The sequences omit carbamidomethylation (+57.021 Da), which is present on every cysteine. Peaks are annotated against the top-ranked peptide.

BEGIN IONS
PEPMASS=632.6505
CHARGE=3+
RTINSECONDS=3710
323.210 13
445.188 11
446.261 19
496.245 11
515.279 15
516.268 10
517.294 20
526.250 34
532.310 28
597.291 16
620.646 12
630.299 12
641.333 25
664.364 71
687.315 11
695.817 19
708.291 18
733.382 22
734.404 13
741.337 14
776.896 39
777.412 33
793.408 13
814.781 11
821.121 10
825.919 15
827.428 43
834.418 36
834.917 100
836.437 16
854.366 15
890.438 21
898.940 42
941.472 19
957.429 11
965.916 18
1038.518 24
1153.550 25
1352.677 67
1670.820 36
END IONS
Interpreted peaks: y4 446.261 | y5 517.294 | y6 664.364 | y7 827.428 | y8 941.472 | y9 1038.518 | y10 1153.550 | y11 2+ 641.333 | y12 1352.677 | y13 2+ 733.382 | y14 2+ 776.896 | y15 2+ 834.418 | y16 2+ 898.940 | y15-NH3 2+ 825.919 | y16-NH3 2+ 890.438 | b5-H2O 526.250 | b6-H2O 597.291 | internal EDSL 445.188
Proposed peptide: VEDSLAKDPNYFADLAK (confidence 99%)
Formula: C85H130N20O29; Monoisotopic mass: 1894.9313 Da; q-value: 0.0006

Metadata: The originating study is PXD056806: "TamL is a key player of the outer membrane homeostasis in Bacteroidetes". Sample from Flavobacterium johnsoniae. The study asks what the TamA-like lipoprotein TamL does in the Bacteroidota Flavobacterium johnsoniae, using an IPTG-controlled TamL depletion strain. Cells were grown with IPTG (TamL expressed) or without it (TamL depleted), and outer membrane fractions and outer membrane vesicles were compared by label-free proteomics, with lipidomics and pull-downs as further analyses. Experimental condition: medium: CYE medium. Proteolysis was carried out with trypsin. The spectra were recorded on timsTOF Pro.